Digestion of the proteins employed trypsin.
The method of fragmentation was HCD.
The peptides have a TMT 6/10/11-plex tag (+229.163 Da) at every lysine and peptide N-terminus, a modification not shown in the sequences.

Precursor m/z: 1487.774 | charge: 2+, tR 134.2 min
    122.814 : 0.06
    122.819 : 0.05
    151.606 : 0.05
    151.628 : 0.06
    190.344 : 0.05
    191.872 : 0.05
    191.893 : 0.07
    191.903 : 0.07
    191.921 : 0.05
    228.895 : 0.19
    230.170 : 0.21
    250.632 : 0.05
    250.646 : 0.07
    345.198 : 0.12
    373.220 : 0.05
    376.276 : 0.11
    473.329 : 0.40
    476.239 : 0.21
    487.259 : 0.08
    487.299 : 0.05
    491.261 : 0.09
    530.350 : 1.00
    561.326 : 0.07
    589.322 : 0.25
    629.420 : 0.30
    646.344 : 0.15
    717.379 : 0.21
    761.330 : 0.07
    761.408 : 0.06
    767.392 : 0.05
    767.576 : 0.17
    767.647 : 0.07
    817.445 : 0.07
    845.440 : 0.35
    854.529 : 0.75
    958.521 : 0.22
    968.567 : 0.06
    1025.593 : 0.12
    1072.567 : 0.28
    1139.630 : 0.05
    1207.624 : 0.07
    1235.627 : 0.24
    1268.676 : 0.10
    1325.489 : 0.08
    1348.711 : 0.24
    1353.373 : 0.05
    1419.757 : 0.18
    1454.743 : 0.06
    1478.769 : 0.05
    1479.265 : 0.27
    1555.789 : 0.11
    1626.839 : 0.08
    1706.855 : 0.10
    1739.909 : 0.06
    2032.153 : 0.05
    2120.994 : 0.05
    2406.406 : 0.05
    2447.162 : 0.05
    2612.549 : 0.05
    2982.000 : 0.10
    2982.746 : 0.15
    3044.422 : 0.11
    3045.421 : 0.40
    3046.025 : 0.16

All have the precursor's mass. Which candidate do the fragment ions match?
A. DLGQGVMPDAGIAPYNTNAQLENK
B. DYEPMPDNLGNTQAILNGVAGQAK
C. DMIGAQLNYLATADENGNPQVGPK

Best fit: C

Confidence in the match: secure
Explained peaks:
376.276 y1 +K
473.329 y2 +P
530.350 y3 +G
629.420 y4 +V
854.529 y6 +PQ
968.567 y7 +N
1025.593 y8 +G
1139.630 y9 +N
1268.676 y10 +E
1454.743 y12 +AD
1555.789 y13 +T
1626.839 y14 +A
1739.909 y15 +L
345.198 b1 +D
476.239 b2 +M
589.322 b3 +I
646.344 b4 +G
717.379 b5 +A
845.440 b6 +Q
958.521 b7 +L
1072.567 b8 +N
1235.627 b9 +Y
1348.711 b10 +L
1419.757 b11 +A
1706.855 b14 +TAD
2120.994 b18
561.326 a3
817.445 a6
1478.769 precursor-H2O^2+
1479.265 precursor-NH3^2+
230.170 whole tag